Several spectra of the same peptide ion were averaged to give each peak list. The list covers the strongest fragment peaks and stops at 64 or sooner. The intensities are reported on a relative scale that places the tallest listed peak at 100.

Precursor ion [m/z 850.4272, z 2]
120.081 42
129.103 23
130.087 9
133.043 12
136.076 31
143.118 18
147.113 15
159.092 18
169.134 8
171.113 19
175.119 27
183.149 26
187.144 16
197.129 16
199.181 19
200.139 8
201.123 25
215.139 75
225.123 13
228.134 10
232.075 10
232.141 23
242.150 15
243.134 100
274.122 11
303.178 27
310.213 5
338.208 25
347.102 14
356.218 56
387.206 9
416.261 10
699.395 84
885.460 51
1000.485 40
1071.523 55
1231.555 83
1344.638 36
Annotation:
  175.119 y(1)+
  232.141 y(2)+
  303.178 y(3)+
  416.261 y(4)+
  699.395 y(6)+
  885.460 y(8)+
  1000.485 y(9)+
  1071.523 y(10)+
  1231.555 y(11)+
  1344.638 y(12)+
  243.134 b(2)+
  356.218 b(3)+
  225.123 b(2)-H2O+
  338.208 b(3)-H2O+
  215.139 a(2)+
  232.075 int(C[+57.0215]A)
  242.150 int(LAG)
  274.122 int(LC[+57.0215])
  347.102 int(C[+57.0215]AD)
  387.206 int(LLC[+57.0215])
  133.043 immonium C(cam)
  159.092 immonium W
Best match: EILLC[+57.0215]ADGEPWLAGR 99%
Elemental formula: C75H118N20O23S; Protein: Chorismate pyruvate-lyase (ubiC, P26602); Position in protein: 78-92; Species: Escherichia coli; Residues whose order the peaks leave open: E1-I2, G8-E9, P10-W11

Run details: The biological material was derived from Escherichia coli. Method used for fragmentation: HCD.